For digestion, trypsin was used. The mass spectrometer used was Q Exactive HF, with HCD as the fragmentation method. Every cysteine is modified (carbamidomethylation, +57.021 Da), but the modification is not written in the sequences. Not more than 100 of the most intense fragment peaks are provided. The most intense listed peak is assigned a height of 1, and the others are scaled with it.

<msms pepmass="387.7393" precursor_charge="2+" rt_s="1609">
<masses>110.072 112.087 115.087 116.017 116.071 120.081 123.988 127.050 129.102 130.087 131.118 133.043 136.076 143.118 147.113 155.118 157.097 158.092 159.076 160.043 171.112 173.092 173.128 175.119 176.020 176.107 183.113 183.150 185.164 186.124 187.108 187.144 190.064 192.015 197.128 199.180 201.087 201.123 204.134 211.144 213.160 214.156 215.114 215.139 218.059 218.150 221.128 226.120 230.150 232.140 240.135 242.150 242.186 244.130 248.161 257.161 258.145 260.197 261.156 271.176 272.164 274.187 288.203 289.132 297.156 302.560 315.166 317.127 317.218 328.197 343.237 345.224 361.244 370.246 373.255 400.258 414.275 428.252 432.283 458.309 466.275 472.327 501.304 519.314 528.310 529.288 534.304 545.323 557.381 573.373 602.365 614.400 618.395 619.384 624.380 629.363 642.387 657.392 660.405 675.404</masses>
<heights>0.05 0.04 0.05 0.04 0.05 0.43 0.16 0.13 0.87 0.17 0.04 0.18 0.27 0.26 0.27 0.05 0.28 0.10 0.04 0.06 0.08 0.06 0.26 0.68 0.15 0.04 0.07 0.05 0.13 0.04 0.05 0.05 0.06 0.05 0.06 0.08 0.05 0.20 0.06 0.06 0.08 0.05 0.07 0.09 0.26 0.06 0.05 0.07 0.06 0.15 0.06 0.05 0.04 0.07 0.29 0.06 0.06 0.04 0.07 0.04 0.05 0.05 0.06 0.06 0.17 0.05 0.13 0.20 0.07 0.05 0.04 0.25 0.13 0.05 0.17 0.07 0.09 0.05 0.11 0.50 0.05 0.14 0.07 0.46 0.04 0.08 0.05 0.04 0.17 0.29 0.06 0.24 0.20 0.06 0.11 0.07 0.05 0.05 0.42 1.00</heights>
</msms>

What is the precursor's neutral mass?
(m/z − 1.00728) × 2 = 773.464 Da.

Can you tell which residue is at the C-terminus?
Lysine, K.

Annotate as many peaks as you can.
147.113: y1, 248.161: y2, 361.244: y3, 432.283: y4, 519.314: y5, 675.404: y7, 157.097: b2, 130.087: y1-NH3, 230.150: y2-H2O, 343.237: y3-H2O, 414.275: y4-H2O, 501.304: y5-H2O, 657.392: y7-H2O, 129.102: a2, 226.120: internal GVS-H2O, 240.135: internal VSA-H2O, 244.130: internal GVS, 258.145: internal VSA, 315.166: internal GVSA

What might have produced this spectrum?
VGVSALTK
Match confidence: 99%
Not ruled out: nothing close

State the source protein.
carbonyl reductase (NADPH) (GEV33_006520, A0A8J6HKG1), residues 1593 to 1600.

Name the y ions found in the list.
y1, y2, y3, y4, y5 and y7.